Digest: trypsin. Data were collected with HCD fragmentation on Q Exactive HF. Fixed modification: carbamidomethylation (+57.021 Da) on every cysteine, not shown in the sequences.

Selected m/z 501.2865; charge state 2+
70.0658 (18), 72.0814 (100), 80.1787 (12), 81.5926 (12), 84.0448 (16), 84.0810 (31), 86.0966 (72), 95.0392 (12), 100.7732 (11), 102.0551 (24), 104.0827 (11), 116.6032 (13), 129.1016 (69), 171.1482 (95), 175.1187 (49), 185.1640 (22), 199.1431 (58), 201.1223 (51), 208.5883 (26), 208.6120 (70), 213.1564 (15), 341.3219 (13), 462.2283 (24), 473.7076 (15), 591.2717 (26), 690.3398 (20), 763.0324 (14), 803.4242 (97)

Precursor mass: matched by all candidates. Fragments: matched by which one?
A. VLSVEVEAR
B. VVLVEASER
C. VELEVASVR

Answer: B, VVLVEASER. Matched b and y ions stand at 2 for A, 6 for B and 1 for C.

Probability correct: 0.99
Fragment ions: 175.12 = y(1) +R; 462.23 = y(4) +ASE; 591.27 = y(5) +E; 690.34 = y(6) +V; 803.42 = y(7) +L; 199.14 = b(2) +VV; 171.15 = a(2); 72.08 = imm. V; 84.04 = imm. E-H2O; 86.10 = imm. L/I; 102.06 = imm. E